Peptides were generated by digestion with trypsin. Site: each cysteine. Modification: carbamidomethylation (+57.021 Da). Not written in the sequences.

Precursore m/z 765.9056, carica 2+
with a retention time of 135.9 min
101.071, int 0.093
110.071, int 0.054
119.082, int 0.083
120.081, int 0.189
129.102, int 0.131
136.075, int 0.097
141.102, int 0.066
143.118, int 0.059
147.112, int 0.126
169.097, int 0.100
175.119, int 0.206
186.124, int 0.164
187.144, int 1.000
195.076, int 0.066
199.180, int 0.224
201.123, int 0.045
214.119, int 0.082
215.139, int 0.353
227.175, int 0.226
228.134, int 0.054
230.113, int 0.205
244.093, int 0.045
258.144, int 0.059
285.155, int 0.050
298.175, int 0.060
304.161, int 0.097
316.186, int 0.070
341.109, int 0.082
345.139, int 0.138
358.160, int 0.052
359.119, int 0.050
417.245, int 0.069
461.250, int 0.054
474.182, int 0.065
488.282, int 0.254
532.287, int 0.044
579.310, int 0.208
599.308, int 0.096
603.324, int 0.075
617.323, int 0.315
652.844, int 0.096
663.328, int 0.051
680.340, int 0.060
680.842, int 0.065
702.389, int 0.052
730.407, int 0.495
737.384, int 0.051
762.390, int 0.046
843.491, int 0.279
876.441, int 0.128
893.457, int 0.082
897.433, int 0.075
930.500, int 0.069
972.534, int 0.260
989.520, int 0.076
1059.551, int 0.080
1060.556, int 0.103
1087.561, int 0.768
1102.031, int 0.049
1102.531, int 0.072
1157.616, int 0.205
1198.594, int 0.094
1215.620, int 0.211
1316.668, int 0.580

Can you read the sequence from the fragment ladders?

Neutral precursor mass: 1529.797 Da, from m/z 765.9056 at charge 2+.

y ions read from the C-terminal end; the starting point is water plus a proton (19.018):
y1 175.119: +156.101 = R
y2 304.161: +129.042 = E
y3 417.245: +113.084 = L/I
y4 488.282: +71.037 = A
y5 617.323: +129.041 = E
y6 730.407: +113.084 = L/I
y7 843.491: +113.084 = L/I
y8 972.534: +129.043 = E
y9 1087.561: +115.027 = D
y10 1215.620: +128.059 = Q
y11 1316.668: +101.048 = T
Gap between the last y ion and the whole peptide (MH+): 214.14 = possibly L/I + T

We read the b series from the N-terminus, starting from a proton (1.007):
b2 215.139: +214.132 = possibly L/I + T
b3 316.186: +101.047 = T

From these steps alone: <214.132>TQDELLEALER. L stands for leucine or isoleucine, which have the same mass.

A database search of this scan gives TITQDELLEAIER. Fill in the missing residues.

214.132: TI, 214.132 by calculation
Peptide mass: 1529.794 Da (calculated).

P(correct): 0.99
Explained peaks:
- y1, 175.119
- y2, 304.161
- y3, 417.245
- y4, 488.282
- y5, 617.323
- y6, 730.407
- y7, 843.491
- y8, 972.534
- y9, 1087.561
- y10, 1215.620
- y11, 1316.668
- b2, 215.139
- b3, 316.186
- y5-H2O, 599.308
- y10-NH3, 1198.594
- b3-H2O, 298.175
- a2, 187.144
- internal LL-CO, 199.180
- internal LL, 227.175
- internal TQ, 230.113
- internal QD, 244.093
- internal TQD, 345.139
- internal DEL, 358.160
- internal TQDE, 474.182
- imm. Q, 101.071